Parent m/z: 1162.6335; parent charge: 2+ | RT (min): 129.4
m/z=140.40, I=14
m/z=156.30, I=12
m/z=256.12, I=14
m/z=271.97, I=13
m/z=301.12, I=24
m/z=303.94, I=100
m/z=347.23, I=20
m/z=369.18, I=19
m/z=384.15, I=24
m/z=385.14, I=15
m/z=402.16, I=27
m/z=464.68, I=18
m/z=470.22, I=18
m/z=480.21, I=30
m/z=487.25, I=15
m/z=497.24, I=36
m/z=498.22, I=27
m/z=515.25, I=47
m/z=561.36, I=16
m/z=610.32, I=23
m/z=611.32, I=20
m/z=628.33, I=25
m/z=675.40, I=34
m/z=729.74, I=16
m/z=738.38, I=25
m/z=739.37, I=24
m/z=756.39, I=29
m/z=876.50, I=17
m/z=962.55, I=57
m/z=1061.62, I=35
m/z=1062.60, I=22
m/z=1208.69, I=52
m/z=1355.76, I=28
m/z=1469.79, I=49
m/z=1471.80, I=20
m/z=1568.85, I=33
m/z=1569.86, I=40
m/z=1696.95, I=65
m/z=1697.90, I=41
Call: NGETLLGAVNFFVSSINTLVTK 99%
Modified residues: none
Chemical formula: C105H170N26O33
Precursor mass error: +4.3 ppm
Share of listed intensity explained: 67%
Species: Mus musculus
Interpreted peaks: y16 (1696.95) | y9 (962.55) | y11 (1208.69) | y13 (1469.79) | b5 (515.25) | y14 iso1 (1569.86) | b5-18 (497.24) | y10 (1061.62) | y6 (675.40) | y14 (1568.85) | b8 (756.39) | y12 (1355.76) | b4 (402.16) | b5-17 (498.22) | b6 (628.33) | b8-18 (738.38) | b3 (301.12) | b8-17 (739.37) | b4-18 (384.15) | b6-18 (610.32) | y3 (347.23) | y5 (561.36) | a5 (487.25) | b4-17 (385.14)

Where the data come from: Source organism: Mus musculus. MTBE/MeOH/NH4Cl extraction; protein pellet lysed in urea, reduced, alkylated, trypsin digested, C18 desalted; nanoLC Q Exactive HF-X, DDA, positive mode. Sample details: genotype: wild type; health: healthy. Enzyme used for proteolysis: trypsin. MS/MS on Q Exactive HF-X, fragmentation by HCD.